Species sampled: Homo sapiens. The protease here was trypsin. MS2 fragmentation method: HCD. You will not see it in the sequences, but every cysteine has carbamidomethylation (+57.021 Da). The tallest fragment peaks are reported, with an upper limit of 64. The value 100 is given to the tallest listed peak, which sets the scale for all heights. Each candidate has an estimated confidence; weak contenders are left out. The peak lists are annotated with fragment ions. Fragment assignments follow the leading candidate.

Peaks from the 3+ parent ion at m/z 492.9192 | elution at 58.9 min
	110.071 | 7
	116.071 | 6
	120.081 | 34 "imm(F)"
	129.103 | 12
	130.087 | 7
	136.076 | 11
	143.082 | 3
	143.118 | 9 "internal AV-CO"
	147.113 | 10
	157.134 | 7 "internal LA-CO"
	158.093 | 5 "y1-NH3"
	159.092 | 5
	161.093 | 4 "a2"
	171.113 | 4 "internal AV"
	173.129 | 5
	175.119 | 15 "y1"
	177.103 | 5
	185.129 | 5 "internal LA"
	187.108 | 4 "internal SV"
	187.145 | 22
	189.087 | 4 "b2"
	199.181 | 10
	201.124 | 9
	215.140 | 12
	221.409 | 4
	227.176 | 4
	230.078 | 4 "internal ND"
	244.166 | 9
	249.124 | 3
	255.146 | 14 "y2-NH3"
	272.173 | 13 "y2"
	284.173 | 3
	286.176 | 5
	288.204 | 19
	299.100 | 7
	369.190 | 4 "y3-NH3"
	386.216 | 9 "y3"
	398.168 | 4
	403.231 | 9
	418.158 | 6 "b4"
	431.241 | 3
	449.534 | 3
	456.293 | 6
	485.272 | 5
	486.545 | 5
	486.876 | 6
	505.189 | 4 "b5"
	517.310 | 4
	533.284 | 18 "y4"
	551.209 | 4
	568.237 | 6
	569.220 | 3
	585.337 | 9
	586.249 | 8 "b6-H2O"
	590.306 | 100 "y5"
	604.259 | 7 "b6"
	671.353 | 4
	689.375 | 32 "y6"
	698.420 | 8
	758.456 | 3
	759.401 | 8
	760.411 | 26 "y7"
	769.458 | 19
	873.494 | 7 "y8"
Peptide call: STNDSVLAVGFNPR
Conf.: 99%
PTMs: none | Theoretical neutral mass: 1475.7369 Da | Cleavages seen: 11 of 13 | Measured neutral mass: 1475.736 Da | Residues whose order the peaks leave open: S1-T2, N3-D4